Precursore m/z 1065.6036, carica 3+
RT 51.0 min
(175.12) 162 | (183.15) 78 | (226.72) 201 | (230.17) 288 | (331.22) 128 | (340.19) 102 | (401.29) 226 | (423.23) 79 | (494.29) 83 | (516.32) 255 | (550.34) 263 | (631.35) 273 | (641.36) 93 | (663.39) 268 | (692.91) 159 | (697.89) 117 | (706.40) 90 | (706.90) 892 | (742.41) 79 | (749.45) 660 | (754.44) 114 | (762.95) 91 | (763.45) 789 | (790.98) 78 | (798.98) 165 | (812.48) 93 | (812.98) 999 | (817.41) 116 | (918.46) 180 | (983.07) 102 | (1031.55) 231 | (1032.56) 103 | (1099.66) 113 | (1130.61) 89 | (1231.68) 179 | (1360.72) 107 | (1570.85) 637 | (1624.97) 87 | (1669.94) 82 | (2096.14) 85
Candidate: [+229.1629]-TYFTK[+229.1629]PESIVPLETVLTADDDIIR
Posterior probability: 0.99
Could also be: -
PTMs: a TMT 6/10/11-plex tag on the N-terminus and a TMT 6/10/11-plex tag on K5
Elemental formula: C140[13C]8H238N30[15N]2O45
Intensity explained: 80%
Backbone bonds with an ion: 19 of 23
Cleavage: one end was not made by the enzyme
Interpreted peaks: y1 at 175.12, y3 at 401.29, y4 at 516.32, y5 at 631.35, y7 at 817.41, y8 at 918.46, y9 at 1031.55, y10 at 1130.61, y11 at 1231.68, y12 at 1360.72, y14 at 1570.85, y15 at 1669.94, y19 at 2096.14, b1 at 331.22, b2 at 494.29, b3 at 641.36, b4 at 742.41, b5 at 1099.66, b5 2+ at 550.34, b7 2+ at 663.39, b8 2+ at 706.90, b9 2+ at 763.45, b10 at 1624.97, b10 2+ at 812.98, b8-H2O 2+ at 697.89, b9-H2O 2+ at 754.44, internal PLE at 340.19, intact tag at 230.17, y9 iso1 at 1032.56

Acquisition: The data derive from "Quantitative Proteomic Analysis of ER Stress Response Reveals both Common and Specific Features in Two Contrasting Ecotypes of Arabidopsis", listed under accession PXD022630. Source species: Arabidopsis thaliana. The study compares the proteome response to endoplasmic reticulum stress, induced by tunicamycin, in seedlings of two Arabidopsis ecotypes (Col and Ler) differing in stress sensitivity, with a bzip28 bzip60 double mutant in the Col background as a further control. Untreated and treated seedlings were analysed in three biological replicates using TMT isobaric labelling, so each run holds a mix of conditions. The sample: material: whole seedlings. Digest: trypsin. Setup: Q Exactive, HCD.